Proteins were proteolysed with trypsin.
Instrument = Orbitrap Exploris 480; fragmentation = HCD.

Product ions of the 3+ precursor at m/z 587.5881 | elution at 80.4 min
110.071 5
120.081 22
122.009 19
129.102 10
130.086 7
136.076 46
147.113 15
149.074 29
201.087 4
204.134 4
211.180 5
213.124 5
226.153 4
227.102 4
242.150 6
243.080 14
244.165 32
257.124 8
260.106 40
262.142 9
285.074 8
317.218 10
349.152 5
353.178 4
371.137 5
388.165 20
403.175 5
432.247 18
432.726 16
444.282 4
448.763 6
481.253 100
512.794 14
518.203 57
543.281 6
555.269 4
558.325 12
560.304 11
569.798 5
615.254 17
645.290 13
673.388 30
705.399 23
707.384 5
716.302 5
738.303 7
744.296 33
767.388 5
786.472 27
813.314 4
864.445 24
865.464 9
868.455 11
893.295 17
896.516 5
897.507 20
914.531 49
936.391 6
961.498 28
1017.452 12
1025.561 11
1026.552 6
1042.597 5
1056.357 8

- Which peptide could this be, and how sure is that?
    RMDDPEC[+45.9877]YFNSLPK (99%)

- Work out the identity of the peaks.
  120.081: F immonium
129.102: y1-H2O
130.086: y1-NH3
136.076: Y immonium
147.113: y1
226.153: y2-H2O
244.165: y2
349.152: int. FNS
403.175: b3
444.282: y4
518.203: b4
558.325: y5
615.254: b5
705.399: y6
716.302: a6
744.296: b6
868.455: y7
893.295: b7
1017.452: y8
1056.357: b8

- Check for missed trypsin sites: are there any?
  1 missed: after R1.

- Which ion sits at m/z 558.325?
  m/z 558.325 represents y5, namely the last 5 residues (NSLPK), charge 1+.